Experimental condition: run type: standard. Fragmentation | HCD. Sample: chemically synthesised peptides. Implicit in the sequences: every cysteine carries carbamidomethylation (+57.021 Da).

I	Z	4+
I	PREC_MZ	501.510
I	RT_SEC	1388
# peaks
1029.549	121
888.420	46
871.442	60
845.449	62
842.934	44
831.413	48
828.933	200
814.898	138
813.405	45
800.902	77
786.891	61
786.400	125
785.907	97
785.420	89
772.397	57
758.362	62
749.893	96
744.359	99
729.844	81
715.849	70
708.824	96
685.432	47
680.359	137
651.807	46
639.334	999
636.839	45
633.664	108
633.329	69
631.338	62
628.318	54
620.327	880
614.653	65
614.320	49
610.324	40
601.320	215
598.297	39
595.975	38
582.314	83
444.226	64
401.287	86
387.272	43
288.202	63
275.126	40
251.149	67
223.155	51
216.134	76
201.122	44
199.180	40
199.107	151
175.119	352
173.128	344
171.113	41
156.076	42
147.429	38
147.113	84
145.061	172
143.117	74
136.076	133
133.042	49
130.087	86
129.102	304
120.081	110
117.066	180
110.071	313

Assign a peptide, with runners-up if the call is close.
  SGGGASARSSRPSCANVLLR [0.99]

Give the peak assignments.
175.119 is y1+, 288.202 is y2+, 401.287 is y3+, 685.432 is y6+, 1029.549 is y9+, 680.359 is y12++, 582.314 is y16+++, 601.320 is y17+++, 620.327 is y18+++, 639.334 is y19+++, 145.061 is b2+, 749.893 is y13-NH3++, 785.420 is y14-NH3++, 828.933 is y15-NH3++, 117.066 is a2+, 133.042 is imm(C(cam))

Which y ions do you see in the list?
y1, y2, y3, y6, y9, y12, y16, y17, y18 and y19.

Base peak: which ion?
The peak at m/z 639.334 is the ion y19+++, which here means the last 19 residues (GGGASARSSRPSCANVLLR), charge 3+.